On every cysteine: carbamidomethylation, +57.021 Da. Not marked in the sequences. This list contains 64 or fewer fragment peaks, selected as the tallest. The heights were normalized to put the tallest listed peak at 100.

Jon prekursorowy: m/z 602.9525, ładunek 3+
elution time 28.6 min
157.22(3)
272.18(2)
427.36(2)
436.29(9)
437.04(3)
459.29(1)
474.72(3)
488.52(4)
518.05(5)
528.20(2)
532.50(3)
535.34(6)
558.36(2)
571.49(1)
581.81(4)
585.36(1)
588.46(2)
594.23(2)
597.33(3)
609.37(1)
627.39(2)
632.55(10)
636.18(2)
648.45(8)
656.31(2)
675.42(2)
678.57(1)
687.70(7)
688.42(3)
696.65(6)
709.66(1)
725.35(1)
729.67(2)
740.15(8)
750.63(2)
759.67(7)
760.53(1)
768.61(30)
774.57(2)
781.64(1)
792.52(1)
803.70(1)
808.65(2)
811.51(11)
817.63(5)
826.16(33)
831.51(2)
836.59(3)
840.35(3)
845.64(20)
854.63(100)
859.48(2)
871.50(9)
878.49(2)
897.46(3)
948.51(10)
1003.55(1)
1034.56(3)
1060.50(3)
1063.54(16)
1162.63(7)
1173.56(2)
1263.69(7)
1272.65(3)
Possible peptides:
#1 VGDGSQTVDHYLVCTR | very high
Mods: only the fixed ones; Theoretical neutral mass: 1805.8366 Da; Precursor error: -0.5 ppm; Bonds covered: 13 of 15; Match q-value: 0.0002; Observed mass: 1805.836 Da
Ions assigned:
157.22(3) ?
272.18(2) b3
427.36(2) ?
436.29(9) y3
437.04(3) ?
459.29(1) ?
474.72(3) y7++
488.52(4) ?
518.05(5) ?
528.20(2) ?
532.50(3) y8++
535.34(6) y4
558.36(2) ?
571.49(1) ?
581.81(4) y9++
585.36(1) ?
588.46(2) ?
594.23(2) ?
597.33(3) ?
609.37(1) ?
627.39(2) b7-H2O
632.55(10) y10++
636.18(2) ?
648.45(8) y5
656.31(2) ?
675.42(2) ?
678.57(1) ?
687.70(7) ?
688.42(3) ?
696.65(6) y11++
709.66(1) ?
725.35(1) ?
729.67(2) ?
740.15(8) y12++
750.63(2) ?
759.67(7) ?
760.53(1) ?
768.61(30) y13++
774.57(2) ?
781.64(1) ?
792.52(1) ?
803.70(1) ?
808.65(2) ?
811.51(11) y6
817.63(5) ?
826.16(33) y14++
831.51(2) ?
836.59(3) ?
840.35(3) ?
845.64(20) y15-H2O++
854.63(100) y15++
859.48(2) b9
871.50(9) ?
878.49(2) ?
897.46(3) ?
948.51(10) y7
1003.55(1) ?
1034.56(3) ?
1060.50(3) ?
1063.54(16) y8
1162.63(7) y9
1173.56(2) ?
1263.69(7) y10
1272.65(3) b12

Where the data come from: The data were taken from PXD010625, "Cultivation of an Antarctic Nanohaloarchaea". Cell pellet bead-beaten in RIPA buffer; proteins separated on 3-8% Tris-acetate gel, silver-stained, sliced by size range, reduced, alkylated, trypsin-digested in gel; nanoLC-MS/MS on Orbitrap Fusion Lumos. Experimental condition: run type: fraction series; organism: Candidatus Nanohaloarchaeum antarcticus with Halorubrum lacusprofundi (enrichment co-culture); material: cells (whole cell protein extract); extract: SDS-PAGE gel slice, in-gel trypsin digest; fraction: gel slice 52-95 kDa. Protein cleavage by trypsin. The data come from Orbitrap Fusion Lumos. Expect fragment mass errors of up to 0.5 m/z.